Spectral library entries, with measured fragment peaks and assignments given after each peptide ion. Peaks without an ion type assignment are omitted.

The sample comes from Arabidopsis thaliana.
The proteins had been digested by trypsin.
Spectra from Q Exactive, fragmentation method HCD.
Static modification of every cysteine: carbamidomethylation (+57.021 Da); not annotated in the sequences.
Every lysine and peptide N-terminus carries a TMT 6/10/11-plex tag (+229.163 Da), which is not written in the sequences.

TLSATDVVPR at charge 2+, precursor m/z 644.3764
mz 158.092 abund 5.07 [y1-NH3]
mz 175.119 abund 16.17 [y1]
mz 230.170 abund 53.85 [tag ion]
mz 255.145 abund 29.54 [y2-NH3]
mz 272.171 abund 24.82 [y2]
mz 303.223 abund 5.02 [a1]
mz 331.217 abund 18.79 [b1]
mz 371.241 abund 5.58 [y3]
mz 416.308 abund 4.19 [a2]
mz 444.302 abund 12.54 [b2]
mz 470.308 abund 73.79 [y4]
mz 531.333 abund 10.90 [b3]
mz 602.369 abund 8.27 [b4]
mz 635.376 abund 12.03 [prec-H2O 2+]
mz 686.385 abund 3.65 [y6]
mz 703.421 abund 5.92 [b5]
mz 757.420 abund 6.93 [y7]
mz 800.435 abund 5.86 [b6-H2O]
mz 818.445 abund 100.00 [b6]
mz 844.454 abund 15.27 [y8]
mz 889.516 abund 4.29 [a7]
mz 917.515 abund 33.69 [b7]
mz 957.534 abund 17.74 [y9]
mz 1016.583 abund 16.79 [b8]
How sure: 0.99